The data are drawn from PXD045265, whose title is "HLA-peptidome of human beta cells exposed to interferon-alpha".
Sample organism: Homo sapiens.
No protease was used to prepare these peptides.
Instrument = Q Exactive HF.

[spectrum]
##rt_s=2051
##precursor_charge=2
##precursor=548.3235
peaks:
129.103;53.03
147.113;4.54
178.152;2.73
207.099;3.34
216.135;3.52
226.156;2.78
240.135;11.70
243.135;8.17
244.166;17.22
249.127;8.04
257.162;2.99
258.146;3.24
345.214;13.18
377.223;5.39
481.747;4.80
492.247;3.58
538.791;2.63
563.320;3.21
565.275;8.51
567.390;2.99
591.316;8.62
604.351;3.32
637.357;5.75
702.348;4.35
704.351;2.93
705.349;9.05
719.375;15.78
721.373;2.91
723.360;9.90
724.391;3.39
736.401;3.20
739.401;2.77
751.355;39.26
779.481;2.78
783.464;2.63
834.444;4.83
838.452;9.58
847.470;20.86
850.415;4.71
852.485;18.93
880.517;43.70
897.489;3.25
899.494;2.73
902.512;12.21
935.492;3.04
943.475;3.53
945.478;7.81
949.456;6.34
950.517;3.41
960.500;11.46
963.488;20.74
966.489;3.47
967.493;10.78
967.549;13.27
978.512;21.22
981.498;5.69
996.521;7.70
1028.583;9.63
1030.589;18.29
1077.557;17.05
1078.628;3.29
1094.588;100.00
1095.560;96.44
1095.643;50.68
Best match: KSPSEPLIPK (very likely, 90%)
Chemical formula: C50H86N12O15
Calculated monoisotopic mass: 1094.6336 Da
Backbone bonds with an ion: 7 of 9
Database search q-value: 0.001
Taxon: Homo sapiens
Measured neutral mass: 1094.632 Da
Peak labels: 129.103 -> y1-H2O+; 147.113 -> y1+; 216.135 -> b2+; 226.156 -> y2-H2O+; 244.166 -> y2+; 567.390 -> y5+; 739.401 -> b7+; 783.464 -> y7+; 852.485 -> b8+; 880.517 -> y8+; 950.517 -> y9-NH3+; 967.549 -> y9+; 1095.643 -> precursor+
Likely interfering peptide: KEAYVQKMV, 2+, precursor 548.30. Ions: 249.127 -> y2+; 258.146 -> b2+; 377.223 -> y3+; 492.247 -> b4+; 591.316 -> b5+; 604.351 -> y5+; 719.375 -> b6+; 838.452 -> y7+; 847.470 -> b7+; 967.493 -> y8+; 978.512 -> b8+